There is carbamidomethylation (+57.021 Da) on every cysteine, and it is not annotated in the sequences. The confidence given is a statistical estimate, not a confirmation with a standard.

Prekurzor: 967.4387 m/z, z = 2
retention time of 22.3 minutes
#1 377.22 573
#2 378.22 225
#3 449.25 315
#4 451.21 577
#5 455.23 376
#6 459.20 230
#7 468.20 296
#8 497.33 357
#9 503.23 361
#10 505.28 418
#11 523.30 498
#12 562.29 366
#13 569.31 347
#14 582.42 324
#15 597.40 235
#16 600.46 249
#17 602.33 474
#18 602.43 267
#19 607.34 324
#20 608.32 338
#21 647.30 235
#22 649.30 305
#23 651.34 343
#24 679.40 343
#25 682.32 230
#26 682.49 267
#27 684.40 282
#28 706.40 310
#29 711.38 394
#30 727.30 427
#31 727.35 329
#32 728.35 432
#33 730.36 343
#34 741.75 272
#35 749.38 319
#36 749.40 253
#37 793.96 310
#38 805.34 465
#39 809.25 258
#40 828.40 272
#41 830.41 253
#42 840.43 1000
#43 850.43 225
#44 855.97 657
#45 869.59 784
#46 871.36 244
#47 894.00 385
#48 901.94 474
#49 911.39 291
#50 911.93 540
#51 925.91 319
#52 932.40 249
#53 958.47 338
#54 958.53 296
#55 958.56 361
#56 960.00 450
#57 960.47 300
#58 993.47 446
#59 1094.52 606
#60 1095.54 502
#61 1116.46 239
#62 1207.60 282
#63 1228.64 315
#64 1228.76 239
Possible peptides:
* IYGDFMITEDMLQSDR (very strong)
Formula: C83H128N20O29S2; Error: +1.6 ppm; Bond coverage: 8 of 15; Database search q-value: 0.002; Organism: Saccharomyces cerevisiae; Measured neutral mass: 1932.863 Da; Stretches of unproven order: Y2-D4, F5-M6, E9-D10, M11-L12, S14-R16
Fragment annotation: 840.43: b(7); 1094.52: y(9); 377.22: y(3); 1095.54: y(9) M+1; 993.47: y(8); 727.30: b(6); 505.28: y(4); 958.56: parent-H2O^2; 497.33: y(8)^2; 749.38: y(6); 449.25: b(4); 911.39: y(15)^2; 1207.60: y(10)

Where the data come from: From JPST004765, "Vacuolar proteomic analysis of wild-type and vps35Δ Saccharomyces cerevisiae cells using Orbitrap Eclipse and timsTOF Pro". The sample under study is from Saccharomyces cerevisiae. The sample: strain: BY4741; material: isolated vacuoles; genotype: vps35 deletion; time: stationary phase. The protease here was trypsin. Low-resolution MS/MS; allow 0.5 m/z on fragment masses.